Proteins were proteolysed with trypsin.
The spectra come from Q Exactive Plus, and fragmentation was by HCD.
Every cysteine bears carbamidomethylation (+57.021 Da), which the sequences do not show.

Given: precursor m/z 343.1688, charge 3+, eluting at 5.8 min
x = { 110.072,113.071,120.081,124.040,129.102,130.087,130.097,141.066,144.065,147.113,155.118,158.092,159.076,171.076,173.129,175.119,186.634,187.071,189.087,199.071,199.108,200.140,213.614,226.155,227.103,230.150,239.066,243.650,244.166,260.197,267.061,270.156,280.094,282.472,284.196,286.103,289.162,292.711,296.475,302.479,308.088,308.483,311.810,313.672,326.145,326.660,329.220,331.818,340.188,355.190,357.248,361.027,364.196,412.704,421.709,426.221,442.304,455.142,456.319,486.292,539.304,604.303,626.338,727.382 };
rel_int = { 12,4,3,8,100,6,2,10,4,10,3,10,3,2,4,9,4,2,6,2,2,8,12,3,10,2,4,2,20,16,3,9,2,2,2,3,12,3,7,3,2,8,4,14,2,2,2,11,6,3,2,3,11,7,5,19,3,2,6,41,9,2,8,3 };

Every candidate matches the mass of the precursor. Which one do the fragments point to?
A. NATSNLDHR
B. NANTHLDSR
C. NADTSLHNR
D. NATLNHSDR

Candidate C. Ion types: b and y; matched: 2 for A, 2 for B, 11 for C and 2 for D.

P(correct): 0.99
Fragment annotation:
175.119 → y(1)
289.162 → y(2)
426.221 → y(3)
213.614 → y(3)^2
539.304 → y(4)
270.156 → y(4)^2
626.338 → y(5)
313.672 → y(5)^2
727.382 → y(6)
364.196 → y(6)^2
421.709 → y(7)^2
355.190 → y(6)-H2O^2
412.704 → y(7)-H2O^2
158.092 → a(2)
110.072 → immonium H